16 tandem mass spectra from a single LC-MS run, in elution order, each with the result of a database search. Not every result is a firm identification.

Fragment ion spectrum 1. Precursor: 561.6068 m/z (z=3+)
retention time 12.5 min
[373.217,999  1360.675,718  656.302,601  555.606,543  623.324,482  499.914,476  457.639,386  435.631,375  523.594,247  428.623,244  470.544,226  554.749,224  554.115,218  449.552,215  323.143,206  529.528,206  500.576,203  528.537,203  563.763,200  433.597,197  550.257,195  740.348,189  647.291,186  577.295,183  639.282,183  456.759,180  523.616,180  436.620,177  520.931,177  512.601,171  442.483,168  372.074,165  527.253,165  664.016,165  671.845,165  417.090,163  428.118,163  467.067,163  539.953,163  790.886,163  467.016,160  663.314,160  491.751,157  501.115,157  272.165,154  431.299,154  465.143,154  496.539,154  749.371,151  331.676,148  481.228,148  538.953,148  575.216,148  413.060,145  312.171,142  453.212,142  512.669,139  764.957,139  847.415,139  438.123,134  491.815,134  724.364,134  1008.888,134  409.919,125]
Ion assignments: 323.14 is b3 | 373.22 is y3 | 481.23 is b9++ | 499.91 is y13+++ | 523.59 is y14+++ | 555.61 is precursor-H2O+++ | 575.22 is b6-NH3 | 623.32 is y11++ | 647.29 is b12-NH3++ | 671.85 is y12-H2O++ | 749.37 is y13++ | 847.42 is b8 | 1360.68 is y12
Top hit: NAHDGPVRNPHDPTR (prob. 70%)
Neutral mass: 1681.799 Da

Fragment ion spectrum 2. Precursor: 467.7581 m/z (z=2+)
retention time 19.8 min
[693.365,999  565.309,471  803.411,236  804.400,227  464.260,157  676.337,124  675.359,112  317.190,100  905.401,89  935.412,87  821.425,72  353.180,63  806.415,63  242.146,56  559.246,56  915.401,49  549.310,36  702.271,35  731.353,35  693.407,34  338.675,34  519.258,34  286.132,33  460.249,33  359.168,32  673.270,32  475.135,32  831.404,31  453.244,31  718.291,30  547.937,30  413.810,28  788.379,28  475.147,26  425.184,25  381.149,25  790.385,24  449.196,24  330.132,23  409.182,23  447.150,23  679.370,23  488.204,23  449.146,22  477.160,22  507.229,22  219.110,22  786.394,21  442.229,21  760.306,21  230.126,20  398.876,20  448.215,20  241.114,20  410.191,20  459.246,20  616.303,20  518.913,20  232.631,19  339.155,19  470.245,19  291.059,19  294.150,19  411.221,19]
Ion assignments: 219.11 is int. FA | 232.63 is y4++ | 242.15 is b2 | 317.19 is y3 | 338.68 is y6-NH3++ | 353.18 is b3-NH3 | 411.22 is y7++ | 448.22 is int. QTFA | 453.24 is b4-H2O | 459.25 is precursor-NH3++ | 464.26 is y4 | 565.31 is y5 | 675.36 is y6-H2O | 676.34 is y6-NH3 | 693.37 is y6 | 803.41 is y7-H2O | 804.40 is y7-NH3 | 821.43 is y7
Top hit: LQQTFAAR (prob. 99%)
Chemical formula: C41H67N13O12 | Mass error: -1.7 ppm | Intensity explained: 67% | Bonds covered: 5 of 7 | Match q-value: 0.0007 | Neutral mass: 933.502 Da | Cleavage: one end was not made by the enzyme

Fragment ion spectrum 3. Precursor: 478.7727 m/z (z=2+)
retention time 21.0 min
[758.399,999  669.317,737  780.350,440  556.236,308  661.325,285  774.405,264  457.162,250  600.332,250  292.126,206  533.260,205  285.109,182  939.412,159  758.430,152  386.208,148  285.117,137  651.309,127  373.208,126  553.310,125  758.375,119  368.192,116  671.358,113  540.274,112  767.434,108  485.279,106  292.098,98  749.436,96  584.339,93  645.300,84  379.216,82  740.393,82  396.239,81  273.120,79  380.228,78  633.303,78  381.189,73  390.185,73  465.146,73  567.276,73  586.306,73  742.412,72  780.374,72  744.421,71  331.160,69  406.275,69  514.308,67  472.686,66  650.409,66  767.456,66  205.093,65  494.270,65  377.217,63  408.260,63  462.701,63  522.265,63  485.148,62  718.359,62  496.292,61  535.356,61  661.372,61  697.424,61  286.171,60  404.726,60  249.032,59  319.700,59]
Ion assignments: 286.17 is b3 | 373.21 is y3 | 396.24 is b9-H2O++ | 584.34 is b7 | 600.33 is y6 | 740.39 is y8-H2O | 758.40 is y8
Top hit: VVSAGGLKPE (prob. 55%)
Neutral mass: 955.531 Da

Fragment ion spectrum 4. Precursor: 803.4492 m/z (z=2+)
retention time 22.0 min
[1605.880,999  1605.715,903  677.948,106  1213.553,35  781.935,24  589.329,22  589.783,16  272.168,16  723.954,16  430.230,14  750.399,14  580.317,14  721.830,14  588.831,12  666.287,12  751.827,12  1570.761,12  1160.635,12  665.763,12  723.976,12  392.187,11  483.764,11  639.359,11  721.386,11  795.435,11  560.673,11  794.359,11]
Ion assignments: 272.17 is y2 | 430.23 is b5 | 483.76 is y9++ | 580.32 is y11-NH3++ | 588.83 is y11++ | 639.36 is y5 | 750.40 is y7-NH3 | 1605.88 is precursor
Top hit: AGTVTPLAQAGNPRPR (prob. 80%)
Neutral mass: 1604.884 Da

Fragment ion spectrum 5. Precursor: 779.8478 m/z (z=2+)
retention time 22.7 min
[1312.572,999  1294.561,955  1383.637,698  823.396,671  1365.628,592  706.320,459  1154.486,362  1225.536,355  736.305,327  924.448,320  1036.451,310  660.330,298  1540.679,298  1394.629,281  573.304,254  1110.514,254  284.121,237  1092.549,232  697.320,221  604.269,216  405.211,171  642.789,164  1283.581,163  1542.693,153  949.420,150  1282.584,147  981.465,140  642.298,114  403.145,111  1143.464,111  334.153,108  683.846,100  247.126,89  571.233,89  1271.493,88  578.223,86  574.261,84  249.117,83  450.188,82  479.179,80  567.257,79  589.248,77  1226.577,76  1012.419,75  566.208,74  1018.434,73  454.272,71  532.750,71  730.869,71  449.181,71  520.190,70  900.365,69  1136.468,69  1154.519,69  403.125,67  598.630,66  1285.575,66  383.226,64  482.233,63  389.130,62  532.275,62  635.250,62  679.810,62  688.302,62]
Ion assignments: 247.13 is y2 | 389.13 is int. GEDS | 403.15 is int. TGED | 405.21 is b3 | 449.18 is y4 | 482.23 is b9-H2O++ | 573.30 is b5 | 578.22 is y5 | 604.27 is b11-H2O++ | 635.25 is y6 | 660.33 is b6 | 697.32 is b13-H2O++ | 706.32 is b13++ | 736.31 is y7 | 823.40 is b7 | 924.45 is b8 | 981.47 is b9 | 1110.51 is b10 | 1136.47 is y11-H2O | 1154.49 is y11 | 1225.54 is b11 | 1282.58 is y12 | 1283.58 is y12 isotope | 1294.56 is b12-H2O | 1312.57 is b12 | 1394.63 is b13-NH3
Top hit: FEKPASYTGEDSVE (prob. 99%)
Chemical formula: C68H99N15O27 | Mass error: -1.6 ppm | Intensity explained: 59% | Bonds covered: 11 of 13 | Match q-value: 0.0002 | Neutral mass: 1557.681 Da | Cleavage: one end was not made by the enzyme

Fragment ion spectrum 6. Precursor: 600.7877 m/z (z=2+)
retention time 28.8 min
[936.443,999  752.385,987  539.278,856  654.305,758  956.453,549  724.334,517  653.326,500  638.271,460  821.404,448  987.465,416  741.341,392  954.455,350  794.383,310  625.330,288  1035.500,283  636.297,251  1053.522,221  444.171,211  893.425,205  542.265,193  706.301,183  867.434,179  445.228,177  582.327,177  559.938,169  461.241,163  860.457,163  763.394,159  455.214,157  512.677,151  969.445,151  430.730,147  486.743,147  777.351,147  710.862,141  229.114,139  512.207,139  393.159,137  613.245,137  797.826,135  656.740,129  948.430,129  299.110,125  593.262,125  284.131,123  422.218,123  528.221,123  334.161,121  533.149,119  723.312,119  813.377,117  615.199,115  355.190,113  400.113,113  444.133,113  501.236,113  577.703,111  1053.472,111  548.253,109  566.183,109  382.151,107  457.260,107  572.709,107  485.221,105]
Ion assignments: 334.16 is y3 | 444.17 is int. DNVD | 539.28 is b6 | 548.25 is y5 | 625.33 is a7 | 636.30 is b7-NH3 | 653.33 is b7 | 654.31 is int. PLDNVD | 752.39 is b8 | 936.44 is b10-H2O | 954.46 is b10 | 969.45 is y9-H2O | 987.47 is y9 | 1035.50 is b11-H2O | 1053.52 is b11
Top hit: AAAPLDNVDSVE (prob. 99%)
Chemical formula: C50H81N13O21 | Mass error: -5.1 ppm | Intensity explained: 43% | Bonds covered: 7 of 11 | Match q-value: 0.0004 | Neutral mass: 1199.561 Da | Cleavage: one end was not made by the enzyme

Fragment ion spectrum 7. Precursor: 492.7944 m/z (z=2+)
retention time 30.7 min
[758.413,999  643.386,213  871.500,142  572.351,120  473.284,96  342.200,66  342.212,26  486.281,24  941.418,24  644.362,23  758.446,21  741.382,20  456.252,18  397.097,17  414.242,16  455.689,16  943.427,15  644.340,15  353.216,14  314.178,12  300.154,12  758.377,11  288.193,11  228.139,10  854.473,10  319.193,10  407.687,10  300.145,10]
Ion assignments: 300.15 is int. IDA | 342.20 is b3 | 342.21 is y3-NH3 | 456.25 is y4-NH3 | 473.28 is y4 | 572.35 is y5 | 643.39 is y6 | 741.38 is y7-NH3 | 758.41 is y7 | 854.47 is y8-NH3 | 871.50 is y8
Top hit: IIDAVNALR (prob. 99%)
Chemical formula: C43H77N13O13 | Mass error: -2.2 ppm | Intensity explained: 87% | Bonds covered: 5 of 8 | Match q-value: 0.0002 | Neutral mass: 983.574 Da | Cleavage: one end was not made by the enzyme

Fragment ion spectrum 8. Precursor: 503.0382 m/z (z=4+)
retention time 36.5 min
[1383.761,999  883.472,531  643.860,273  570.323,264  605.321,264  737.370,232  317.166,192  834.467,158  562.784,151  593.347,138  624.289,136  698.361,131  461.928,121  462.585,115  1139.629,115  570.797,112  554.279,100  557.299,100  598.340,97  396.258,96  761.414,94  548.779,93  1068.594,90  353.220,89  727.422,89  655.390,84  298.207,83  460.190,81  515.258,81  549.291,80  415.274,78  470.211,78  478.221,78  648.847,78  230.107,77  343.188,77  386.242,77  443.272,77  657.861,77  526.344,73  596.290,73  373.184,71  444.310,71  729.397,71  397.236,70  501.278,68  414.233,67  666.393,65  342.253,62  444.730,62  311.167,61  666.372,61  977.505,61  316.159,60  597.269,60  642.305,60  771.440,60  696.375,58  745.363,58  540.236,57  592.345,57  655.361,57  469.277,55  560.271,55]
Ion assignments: 298.21 is b3 | 373.18 is int. PFAG | 461.93 is y13+++ | 470.21 is int. HGQF | 501.28 is int. PFAGK | 570.32 is y11++ | 592.35 is y5 | 624.29 is int. PGHGQF | 643.86 is y12++ | 729.40 is y6 | 883.47 is y8 | 1068.59 is y10 | 1139.63 is y11 | 1383.76 is y13
Top hit: AILATGVPFAGKPGHGQFLK (prob. 90%)
Chemical formula: C95H149N25O23 | Mass error: -1.1 ppm | Intensity explained: 40% | Bonds covered: 8 of 19 | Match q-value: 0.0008 | Neutral mass: 2008.124 Da | Cleavage: one end was not made by the enzyme

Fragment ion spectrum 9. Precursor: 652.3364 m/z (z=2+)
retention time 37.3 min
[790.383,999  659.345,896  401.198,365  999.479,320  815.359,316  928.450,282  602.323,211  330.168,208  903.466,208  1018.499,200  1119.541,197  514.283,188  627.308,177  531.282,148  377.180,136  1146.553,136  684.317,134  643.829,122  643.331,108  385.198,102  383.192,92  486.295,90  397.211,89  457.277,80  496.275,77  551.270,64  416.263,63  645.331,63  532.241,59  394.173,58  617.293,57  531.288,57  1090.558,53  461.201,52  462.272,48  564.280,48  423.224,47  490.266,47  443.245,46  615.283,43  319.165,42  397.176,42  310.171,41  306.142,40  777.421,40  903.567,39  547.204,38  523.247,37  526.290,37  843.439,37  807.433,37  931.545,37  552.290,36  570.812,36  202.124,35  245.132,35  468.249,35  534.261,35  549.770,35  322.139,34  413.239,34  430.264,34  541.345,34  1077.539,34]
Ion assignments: 245.13 is int. IM | 383.19 is b4-H2O | 401.20 is b4 | 416.26 is y3 | 443.25 is int. LTDI | 461.20 is int. TDIM | 496.28 is b5-H2O | 514.28 is b5 | 531.29 is y4 | 551.27 is y10-H2O++ | 602.32 is y5 | 627.31 is b6-H2O | 643.33 is precursor-H2O++ | 643.83 is precursor-NH3++ | 645.33 is b6 | 659.35 is y6 | 790.38 is y7 | 903.47 is y8 | 1018.50 is y9 | 1119.54 is y10
Top hit: ALTDIMGADQLR (prob. 99%)
Chemical formula: C54H94N16O19S | Mass error: -1.5 ppm | Intensity explained: 56% | Bonds covered: 8 of 11 | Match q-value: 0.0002 | Neutral mass: 1302.658 Da | Cleavage: one end was not made by the enzyme

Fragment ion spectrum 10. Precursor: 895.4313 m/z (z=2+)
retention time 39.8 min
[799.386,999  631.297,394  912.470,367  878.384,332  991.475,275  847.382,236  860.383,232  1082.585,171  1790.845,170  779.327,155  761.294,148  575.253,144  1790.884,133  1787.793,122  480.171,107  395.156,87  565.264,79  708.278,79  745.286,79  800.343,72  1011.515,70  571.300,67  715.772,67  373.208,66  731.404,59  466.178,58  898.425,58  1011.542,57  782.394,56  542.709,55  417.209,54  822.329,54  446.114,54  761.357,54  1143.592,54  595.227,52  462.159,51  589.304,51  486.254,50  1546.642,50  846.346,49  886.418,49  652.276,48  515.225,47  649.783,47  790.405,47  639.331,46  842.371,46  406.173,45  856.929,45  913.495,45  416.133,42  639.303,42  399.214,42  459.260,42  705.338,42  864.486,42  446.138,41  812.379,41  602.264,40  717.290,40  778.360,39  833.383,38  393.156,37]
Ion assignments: 462.16 is b4-H2O | 480.17 is b4 | 575.25 is b5-H2O | 631.30 is y6 | 708.28 is b6 | 779.33 is b7 | 799.39 is y8 | 860.38 is b8-H2O | 878.38 is b8 | 886.42 is precursor-H2O++ | 912.47 is y9 | 991.48 is b9 | 1011.54 is y10 | 1082.59 is y11
Top hit: NDYSLDAVLPAPGAC[+57.0215]AR (prob. 90%)
Chemical formula: C76H120N22O26S | Mass error: +0.9 ppm | Intensity explained: 52% | Bonds covered: 6 of 16 | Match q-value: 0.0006 | Neutral mass: 1788.848 Da | Cleavage: one end was not made by the enzyme

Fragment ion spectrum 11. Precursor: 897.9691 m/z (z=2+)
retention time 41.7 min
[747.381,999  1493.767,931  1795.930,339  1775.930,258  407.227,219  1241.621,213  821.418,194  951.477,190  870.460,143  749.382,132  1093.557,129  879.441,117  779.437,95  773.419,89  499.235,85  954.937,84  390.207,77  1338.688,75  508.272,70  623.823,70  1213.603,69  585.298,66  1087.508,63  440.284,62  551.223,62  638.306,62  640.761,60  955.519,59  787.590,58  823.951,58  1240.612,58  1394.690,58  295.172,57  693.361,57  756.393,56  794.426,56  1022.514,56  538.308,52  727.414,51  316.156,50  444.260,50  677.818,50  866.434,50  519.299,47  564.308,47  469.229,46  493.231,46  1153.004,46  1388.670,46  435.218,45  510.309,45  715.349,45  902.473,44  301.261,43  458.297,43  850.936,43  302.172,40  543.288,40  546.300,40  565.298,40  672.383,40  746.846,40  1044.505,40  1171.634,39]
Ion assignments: 302.17 is b3 | 390.21 is y3-NH3 | 407.23 is y3 | 508.27 is y4 | 543.29 is int. PGVFAA | 747.38 is y15++ | 773.42 is b8 | 779.44 is y7 | 951.48 is y9 | 1022.51 is y10 | 1093.56 is y11 | 1240.61 is y12 | 1493.77 is y15
Top hit: TSIPGVFAAGDATVTPYK (prob. 90%)
Chemical formula: C82H127N19O26 | Mass error: +2.1 ppm | Intensity explained: 44% | Bonds covered: 8 of 17 | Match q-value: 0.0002 | Neutral mass: 1793.924 Da | Cleavage: one end was not made by the enzyme

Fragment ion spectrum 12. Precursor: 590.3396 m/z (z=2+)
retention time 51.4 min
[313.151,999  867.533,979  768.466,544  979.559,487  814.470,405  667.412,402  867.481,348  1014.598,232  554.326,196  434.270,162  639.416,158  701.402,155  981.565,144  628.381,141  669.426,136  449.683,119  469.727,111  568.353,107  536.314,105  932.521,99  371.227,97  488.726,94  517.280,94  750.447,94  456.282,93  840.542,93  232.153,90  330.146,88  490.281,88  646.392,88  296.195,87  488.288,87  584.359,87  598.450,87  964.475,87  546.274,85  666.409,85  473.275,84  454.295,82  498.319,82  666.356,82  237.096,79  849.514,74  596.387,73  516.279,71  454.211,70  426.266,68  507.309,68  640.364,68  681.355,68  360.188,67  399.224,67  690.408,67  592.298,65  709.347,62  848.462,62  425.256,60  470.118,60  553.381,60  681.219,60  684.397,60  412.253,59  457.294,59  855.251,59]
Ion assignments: 296.20 is b3-H2O | 313.15 is y2 | 371.23 is b4 | 425.26 is b9-H2O++ | 434.27 is b9++ | 490.28 is y9++ | 516.28 is int. PTAVF | 596.39 is b6 | 681.36 is y6 | 750.45 is b8-H2O | 768.47 is b8 | 848.46 is y8-H2O | 849.51 is b9-H2O | 867.53 is b9 | 979.56 is y9 | 1014.60 is b10
Top hit: SLLGKPTAVFF (prob. 99%)
Chemical formula: C58H90N12O14 | Mass error: -4.5 ppm | Intensity explained: 45% | Bonds covered: 7 of 10 | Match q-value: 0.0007 | Neutral mass: 1178.665 Da | Cleavage: one end was not made by the enzyme

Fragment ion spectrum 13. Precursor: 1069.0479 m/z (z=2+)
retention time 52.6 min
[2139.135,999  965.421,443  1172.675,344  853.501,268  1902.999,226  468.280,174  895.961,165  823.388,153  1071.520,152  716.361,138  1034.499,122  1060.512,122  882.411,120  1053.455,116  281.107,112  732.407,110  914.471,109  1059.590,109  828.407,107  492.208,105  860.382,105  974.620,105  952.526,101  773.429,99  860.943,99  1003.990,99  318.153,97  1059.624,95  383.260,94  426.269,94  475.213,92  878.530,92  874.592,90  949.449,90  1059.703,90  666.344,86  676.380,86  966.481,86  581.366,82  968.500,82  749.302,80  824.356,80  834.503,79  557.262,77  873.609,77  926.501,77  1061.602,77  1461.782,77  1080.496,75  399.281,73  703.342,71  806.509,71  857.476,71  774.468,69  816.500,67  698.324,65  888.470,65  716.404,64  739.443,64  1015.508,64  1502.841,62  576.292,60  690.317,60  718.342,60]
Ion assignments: 676.38 is b6 | 749.30 is y7-H2O | 965.42 is y9 | 1059.59 is b11 | 1172.68 is b12 | 1903.00 is b19
Top hit: TTRLFGAAGALLPTEFQGAES (prob. 60%)
Neutral mass: 2136.081 Da

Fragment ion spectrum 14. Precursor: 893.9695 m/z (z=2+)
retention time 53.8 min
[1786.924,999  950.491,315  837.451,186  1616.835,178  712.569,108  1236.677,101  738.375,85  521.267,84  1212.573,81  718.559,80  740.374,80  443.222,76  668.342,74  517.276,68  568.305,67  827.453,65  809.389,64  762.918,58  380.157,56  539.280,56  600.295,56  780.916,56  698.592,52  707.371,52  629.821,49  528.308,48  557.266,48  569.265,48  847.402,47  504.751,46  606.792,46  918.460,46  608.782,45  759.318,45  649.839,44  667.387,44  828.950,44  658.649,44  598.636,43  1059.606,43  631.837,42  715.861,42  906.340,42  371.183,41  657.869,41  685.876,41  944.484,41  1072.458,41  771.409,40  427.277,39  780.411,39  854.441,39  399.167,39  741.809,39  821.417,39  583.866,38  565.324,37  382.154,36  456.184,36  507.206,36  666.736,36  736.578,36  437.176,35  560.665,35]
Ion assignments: 568.31 is y5 | 667.39 is y6 | 738.38 is b8 | 771.41 is y15-H2O++ | 780.41 is y15++ | 780.92 is y15++ isotope | 827.45 is b17++ | 837.45 is b9 | 950.49 is y9 | 1616.84 is y16
Top hit: AVGPDGQLVPDAVHALLD (prob. 75%)
Neutral mass: 1785.924 Da

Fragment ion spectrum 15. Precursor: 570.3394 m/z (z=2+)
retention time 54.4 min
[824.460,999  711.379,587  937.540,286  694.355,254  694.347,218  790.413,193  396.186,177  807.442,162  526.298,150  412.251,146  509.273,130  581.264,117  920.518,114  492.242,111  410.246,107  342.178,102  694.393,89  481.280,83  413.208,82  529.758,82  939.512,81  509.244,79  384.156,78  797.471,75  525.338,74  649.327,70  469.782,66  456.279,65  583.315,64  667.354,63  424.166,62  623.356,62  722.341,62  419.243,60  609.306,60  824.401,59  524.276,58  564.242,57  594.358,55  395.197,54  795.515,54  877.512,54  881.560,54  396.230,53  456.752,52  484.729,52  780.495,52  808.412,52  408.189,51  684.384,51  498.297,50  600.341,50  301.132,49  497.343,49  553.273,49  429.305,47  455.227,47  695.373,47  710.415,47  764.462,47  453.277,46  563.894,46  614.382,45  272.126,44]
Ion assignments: 342.18 is b3 | 395.20 is b4-H2O | 396.19 is b4-NH3 | 412.25 is int. LGQI | 413.21 is b4 | 429.31 is y4 | 498.30 is a5 | 509.27 is b5-NH3 | 526.30 is b5 | 583.32 is b6 | 614.38 is y6 | 694.36 is b7-NH3 | 711.38 is b7 | 807.44 is b8-NH3 | 824.46 is b8 | 920.52 is b9-NH3 | 937.54 is b9
Top hit: INNALGQILLA (prob. 98%)
Chemical formula: C51H90N14O15 | Mass error: -5.9 ppm | Intensity explained: 52% | Bonds covered: 7 of 10 | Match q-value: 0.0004 | Neutral mass: 1138.664 Da | Cleavage: one end was not made by the enzyme

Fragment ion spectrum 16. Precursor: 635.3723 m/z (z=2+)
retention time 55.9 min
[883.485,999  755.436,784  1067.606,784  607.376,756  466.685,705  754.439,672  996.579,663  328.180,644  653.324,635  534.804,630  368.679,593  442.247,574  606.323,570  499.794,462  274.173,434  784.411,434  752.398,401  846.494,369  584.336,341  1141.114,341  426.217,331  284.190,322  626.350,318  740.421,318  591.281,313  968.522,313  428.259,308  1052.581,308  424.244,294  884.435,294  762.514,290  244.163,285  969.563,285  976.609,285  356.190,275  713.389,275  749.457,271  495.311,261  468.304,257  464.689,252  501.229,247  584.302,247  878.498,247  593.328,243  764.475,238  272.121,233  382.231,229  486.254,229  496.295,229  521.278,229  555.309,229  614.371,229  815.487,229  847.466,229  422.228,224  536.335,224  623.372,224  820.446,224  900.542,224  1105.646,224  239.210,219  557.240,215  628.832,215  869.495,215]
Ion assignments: 274.17 is y3 | 328.18 is b3 | 555.31 is b6 | 713.39 is b8 | 752.40 is b9-H2O | 883.49 is b10 | 996.58 is b11 | 1067.61 is b12
Top hit: VLDVGAGTGLLAIA (prob. 85%)
Chemical formula: C57H100N14O18 | Mass error: -3.1 ppm | Intensity explained: 19% | Bonds covered: 6 of 13 | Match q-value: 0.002 | Neutral mass: 1268.730 Da | Cleavage: one end was not made by the enzyme

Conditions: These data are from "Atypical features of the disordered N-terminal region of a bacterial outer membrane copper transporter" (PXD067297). This sample is of Caulobacter vibrioides NA1000 origin. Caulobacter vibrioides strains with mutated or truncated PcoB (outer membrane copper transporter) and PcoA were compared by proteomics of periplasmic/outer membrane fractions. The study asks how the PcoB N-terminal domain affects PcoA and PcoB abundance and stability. The sample: strain: NA1000; medium: PYE. Digested with trypsin. Mass spectrometer: timsTOF Pro.